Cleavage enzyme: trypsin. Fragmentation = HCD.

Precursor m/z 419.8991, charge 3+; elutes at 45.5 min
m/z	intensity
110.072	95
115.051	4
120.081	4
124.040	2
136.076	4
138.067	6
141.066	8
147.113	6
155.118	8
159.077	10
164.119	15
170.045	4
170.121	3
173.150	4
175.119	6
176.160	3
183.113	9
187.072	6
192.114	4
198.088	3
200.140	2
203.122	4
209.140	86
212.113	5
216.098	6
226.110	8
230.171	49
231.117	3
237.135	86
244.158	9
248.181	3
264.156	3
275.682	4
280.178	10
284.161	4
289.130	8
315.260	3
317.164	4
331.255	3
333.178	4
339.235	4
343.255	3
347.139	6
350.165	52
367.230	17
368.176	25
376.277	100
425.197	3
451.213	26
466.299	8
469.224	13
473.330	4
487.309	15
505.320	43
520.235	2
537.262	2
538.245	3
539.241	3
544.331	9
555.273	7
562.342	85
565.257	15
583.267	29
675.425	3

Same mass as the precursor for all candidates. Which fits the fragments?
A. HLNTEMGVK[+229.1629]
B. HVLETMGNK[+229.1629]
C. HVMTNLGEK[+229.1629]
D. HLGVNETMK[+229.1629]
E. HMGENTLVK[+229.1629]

Answer: C

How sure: 99%
Labelled peaks:
mz,ion
110.072,immonium H
159.077,internal GE-28
187.072,internal GE
198.088,internal TN-18
203.122,internal VM-28
209.140,a2
216.098,internal TN
226.110,b4-18(2+)
230.171,intact tag
231.117,internal VM
237.135,b2
244.158,y2-18(2+)
347.139,internal MTN
350.165,b3-18
368.176,b3
376.277,y1
451.213,b4-18
469.224,b4
487.309,y2-18
505.320,y2
544.331,y3-18
555.273,a5
562.342,y3
565.257,b5-18
583.267,b5
675.425,y4